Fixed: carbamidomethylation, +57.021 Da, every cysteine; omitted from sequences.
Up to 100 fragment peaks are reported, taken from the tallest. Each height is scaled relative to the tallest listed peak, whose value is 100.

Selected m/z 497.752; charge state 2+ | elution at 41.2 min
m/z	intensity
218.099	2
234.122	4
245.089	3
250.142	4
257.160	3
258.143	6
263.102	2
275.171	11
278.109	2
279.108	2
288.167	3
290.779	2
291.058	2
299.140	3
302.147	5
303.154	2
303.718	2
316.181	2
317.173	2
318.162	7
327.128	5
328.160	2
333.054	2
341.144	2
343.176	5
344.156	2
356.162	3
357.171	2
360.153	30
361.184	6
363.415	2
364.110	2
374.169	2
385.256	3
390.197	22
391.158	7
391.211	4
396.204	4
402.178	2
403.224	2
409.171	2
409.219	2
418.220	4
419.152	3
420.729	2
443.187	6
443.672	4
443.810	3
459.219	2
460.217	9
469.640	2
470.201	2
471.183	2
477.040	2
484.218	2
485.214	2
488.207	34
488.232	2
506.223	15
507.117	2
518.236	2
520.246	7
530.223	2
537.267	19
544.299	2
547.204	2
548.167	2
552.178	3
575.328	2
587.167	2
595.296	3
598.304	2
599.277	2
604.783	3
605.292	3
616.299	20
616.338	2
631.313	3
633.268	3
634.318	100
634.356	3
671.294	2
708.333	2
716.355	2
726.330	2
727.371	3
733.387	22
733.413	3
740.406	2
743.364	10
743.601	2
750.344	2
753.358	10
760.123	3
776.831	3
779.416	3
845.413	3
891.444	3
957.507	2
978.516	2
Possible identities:
- NFVPFDQK (firm)
Modified residues: none
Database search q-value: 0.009
Assignments:
mz,ion
275.171,y2 +QK
390.197,y3 +D
537.267,y4 +F
634.318,y5 +P
733.387,y6 +V
361.184,b3 +NFV
257.160,y2-H2O
258.143,y2-NH3
716.355,y6-NH3
245.089,b2-NH3
343.176,b3-H2O
344.156,b3-NH3
234.122,a2
263.102,FD internal
360.153,PFD internal
391.158,FDQ internal

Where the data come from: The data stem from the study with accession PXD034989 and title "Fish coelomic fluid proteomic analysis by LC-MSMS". The peptides result from digestion with trypsin. Data acquired on timsTOF Pro.